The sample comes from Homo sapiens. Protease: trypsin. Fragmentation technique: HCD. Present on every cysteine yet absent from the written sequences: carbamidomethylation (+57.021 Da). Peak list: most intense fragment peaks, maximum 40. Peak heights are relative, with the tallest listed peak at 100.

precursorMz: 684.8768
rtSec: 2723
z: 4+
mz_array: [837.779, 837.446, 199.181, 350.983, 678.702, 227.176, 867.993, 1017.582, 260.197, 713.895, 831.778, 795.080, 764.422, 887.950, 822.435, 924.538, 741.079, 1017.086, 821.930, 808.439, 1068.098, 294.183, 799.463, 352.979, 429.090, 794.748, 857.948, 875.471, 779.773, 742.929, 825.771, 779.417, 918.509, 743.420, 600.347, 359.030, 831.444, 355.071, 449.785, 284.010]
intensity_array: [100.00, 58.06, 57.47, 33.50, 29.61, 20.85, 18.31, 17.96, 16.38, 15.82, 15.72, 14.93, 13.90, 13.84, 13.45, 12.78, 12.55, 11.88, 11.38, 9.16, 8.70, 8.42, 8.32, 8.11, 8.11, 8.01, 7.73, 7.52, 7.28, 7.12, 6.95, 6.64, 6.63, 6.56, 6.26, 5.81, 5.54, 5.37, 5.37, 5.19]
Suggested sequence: IISSDSTGQLHLLMVNETRPRLQK
Probability: 0.90
Could also be: -
Modifications: none | Chemical formula: C117H202N36O37S | Theoretical neutral mass: 2735.4752 Da | Error: +1.0 ppm | Backbone bonds with an ion: 10 of 23 | Protein: Diphthine methyltransferase (DPH7, Q9BTV6) | Protein positions: 164-187 | Neutral mass: 2735.478 Da | Order taken from the database: S6-T7, G8-Q9, L13-E17, T18-K24
Annotation:
199.18 → a2
227.18 → b2
449.79 → y7++
741.08 → y19+++
742.93 → y12++
779.42 → y20+++
799.46 → y13++
808.44 → y21+++
837.45 → y22+++
837.78 → y22+++ iso1
867.99 → y14++
924.54 → y15++
1017.09 → y17++
1017.58 → y17++ iso1